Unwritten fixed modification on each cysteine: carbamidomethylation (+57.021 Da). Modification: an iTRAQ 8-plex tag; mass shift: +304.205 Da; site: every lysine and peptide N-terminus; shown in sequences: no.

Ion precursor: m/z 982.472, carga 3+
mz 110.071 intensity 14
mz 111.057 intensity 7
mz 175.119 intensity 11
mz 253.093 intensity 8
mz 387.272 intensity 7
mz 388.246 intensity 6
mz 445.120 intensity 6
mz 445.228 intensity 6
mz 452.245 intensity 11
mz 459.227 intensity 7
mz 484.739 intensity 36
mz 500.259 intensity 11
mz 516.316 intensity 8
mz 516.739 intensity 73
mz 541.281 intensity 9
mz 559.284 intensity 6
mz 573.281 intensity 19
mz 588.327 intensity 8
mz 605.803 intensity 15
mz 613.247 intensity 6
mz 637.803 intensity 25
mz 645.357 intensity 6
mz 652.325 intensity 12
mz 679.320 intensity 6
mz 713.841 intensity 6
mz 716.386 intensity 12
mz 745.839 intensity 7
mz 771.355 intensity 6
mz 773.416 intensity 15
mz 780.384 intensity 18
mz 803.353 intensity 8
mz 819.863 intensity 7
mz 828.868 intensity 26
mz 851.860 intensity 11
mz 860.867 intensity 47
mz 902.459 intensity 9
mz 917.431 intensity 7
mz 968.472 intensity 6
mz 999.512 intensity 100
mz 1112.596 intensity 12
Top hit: M[+15.9949]AEQHDLETDDDLLPEQEEVIR
Confidence: 0.99
Could also be: none
Formula: C116[13C]7H197N32[15N]O48S
Calculated monoisotopic mass: 2944.3915 Da
Share of listed intensity explained: 77%
Cleavages seen: 18 of 21
Protein: Ecm29 proteasome adaptor and scaffold (Ecpas, A0A8I6A123)
Position in protein: 810-831
Observed mass: 2944.394 Da
Residues whose order the peaks leave open: A2-E3, T9-D10, V20-I21
Peak assignments: 175.119: y1 +R | 387.272: y3 +VI | 516.316: y4 +E | 645.357: y5 +E | 773.416: y6 +Q | 902.459: y7 +E | 999.512: y8 +P | 500.259: y8^2 | 1112.596: y9 +L | 452.245: b1 +M[+15.9949] | 652.325: b3 +AE | 780.384: b4 +Q | 459.227: b5^2 +H | 516.739: b6^2 +D | 573.281: b7^2 +L | 637.803: b8^2 +E | 745.839: b10^2 +TD | 803.353: b11^2 +D | 860.867: b12^2 +D | 588.327: b3-64 | 716.386: b4-64 | 968.472: b6-64 | 679.320: b9-18^2 | 851.860: b12-18^2 | 253.093: int(HD) | 613.247: int(PEQEE) | 110.071: H immonium

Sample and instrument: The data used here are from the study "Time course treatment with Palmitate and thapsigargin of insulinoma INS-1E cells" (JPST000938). The biological source of the sample is Rattus rattus. Conditions of this sample: material: INS-1E insulinoma cells; strain: INS-1E. The protease used was trypsin. Setup: LTQ Orbitrap Velos, HCD.